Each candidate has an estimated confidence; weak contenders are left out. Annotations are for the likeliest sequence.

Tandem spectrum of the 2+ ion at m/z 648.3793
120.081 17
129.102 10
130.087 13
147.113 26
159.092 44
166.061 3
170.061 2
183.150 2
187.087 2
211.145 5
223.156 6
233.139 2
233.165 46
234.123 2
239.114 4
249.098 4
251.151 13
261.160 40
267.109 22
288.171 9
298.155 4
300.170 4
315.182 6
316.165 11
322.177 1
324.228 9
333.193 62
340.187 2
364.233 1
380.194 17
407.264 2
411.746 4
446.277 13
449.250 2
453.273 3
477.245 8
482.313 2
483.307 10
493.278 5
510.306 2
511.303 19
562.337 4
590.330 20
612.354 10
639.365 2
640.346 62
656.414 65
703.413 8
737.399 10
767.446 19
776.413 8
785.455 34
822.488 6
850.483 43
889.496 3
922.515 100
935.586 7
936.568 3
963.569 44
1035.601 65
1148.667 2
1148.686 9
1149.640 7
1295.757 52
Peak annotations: y1 +K (147.11); y2 +W (333.19); y3 +I (446.28); y5 +PI (656.41); y6 +E (785.46); y7 +H (922.52); y8 +L (1035.60); y9 +L (1148.69); b2 +FL (261.16); b4 +LH (511.30); b5 +E (640.35); b6 +P (737.40); b7 +I (850.48); b8 +I (963.57); b9 +W (1149.64); y1-H2O (129.10); y1-NH3 (130.09); y2-H2O (315.18); y2-NH3 (316.17); y6-H2O (767.45); a2 (233.17); a4 (483.31); a5 (612.35); a7 (822.49); prec (1295.76); int. PI-CO (183.15); int. PI (211.15); int. LH-CO (223.16); int. HE-CO (239.11); int. HE-H2O (249.10); int. LH (251.15); int. HE (267.11); int. IW (300.17); int. EPI-H2O (322.18); int. PII (324.23); int. EPI (340.19); int. LLH (364.23); int. LHE (380.19); int. EPII (453.27); int. LHEP (477.25); int. LLHE (493.28); int. PIIW (510.31); imm F (120.08); imm W (159.09)
Rank 1: FLLHEPIIWK (confident, 99%)
Theoretical neutral mass: 1294.7438 Da
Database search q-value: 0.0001
Stretches of unproven order: none

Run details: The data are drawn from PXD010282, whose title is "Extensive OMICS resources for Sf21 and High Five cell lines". The study's record names Spodoptera frugiperda and Trichoplusia ni. Recorded for this sample: strain: High Five; material: cells; extract: tryptic peptides, high pH reversed-phase prefractionated; method: MaxQuant Andromeda peak list, HCD FTMS. Digestion protease: trypsin. Where isotope peaks gave a fragment's charge, it was converted to its singly charged m/z.